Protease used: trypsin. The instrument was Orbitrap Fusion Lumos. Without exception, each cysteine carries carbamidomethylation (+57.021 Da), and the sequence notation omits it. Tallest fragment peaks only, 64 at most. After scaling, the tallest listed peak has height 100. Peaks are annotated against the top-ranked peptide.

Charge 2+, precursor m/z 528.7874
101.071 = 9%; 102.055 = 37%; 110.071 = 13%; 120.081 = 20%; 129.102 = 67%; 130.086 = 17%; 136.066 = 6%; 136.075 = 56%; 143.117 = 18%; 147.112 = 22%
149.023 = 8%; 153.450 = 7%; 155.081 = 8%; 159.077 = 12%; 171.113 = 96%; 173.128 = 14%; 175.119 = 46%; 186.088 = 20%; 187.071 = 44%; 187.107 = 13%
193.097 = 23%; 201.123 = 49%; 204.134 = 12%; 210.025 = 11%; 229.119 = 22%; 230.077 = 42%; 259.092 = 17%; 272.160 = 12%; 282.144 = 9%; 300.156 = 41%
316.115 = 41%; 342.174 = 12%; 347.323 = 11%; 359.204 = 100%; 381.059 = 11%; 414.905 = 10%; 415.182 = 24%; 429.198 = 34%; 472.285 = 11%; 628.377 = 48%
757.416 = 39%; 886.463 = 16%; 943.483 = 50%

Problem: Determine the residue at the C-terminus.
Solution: Arginine, written R.

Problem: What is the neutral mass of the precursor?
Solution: Neutral mass = 2 × (m/z − 1.00728) = 1055.560 Da.

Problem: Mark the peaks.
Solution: 102.06 -> imm. E, 143.12 -> a2, 159.08 -> int GE-CO, 171.11 -> b2, 175.12 -> y1, 187.07 -> int GE, 201.12 -> int EV-CO, 229.12 -> int EV, 259.09 -> int EE, 272.16 -> a3, 282.14 -> b3-H2O, 300.16 -> b3, 316.12 -> int GEE, 342.17 -> y3-NH3, 359.20 -> y3, 415.18 -> int GEEV, 429.20 -> b4, 472.29 -> y4, 628.38 -> y6, 757.42 -> y7, 886.46 -> y8, 943.48 -> y9

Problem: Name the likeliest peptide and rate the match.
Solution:
1. IGEEVGLPSR	0.99

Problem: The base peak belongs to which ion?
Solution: m/z 359.204 = y3; the last 3 residues (PSR), charge 1+.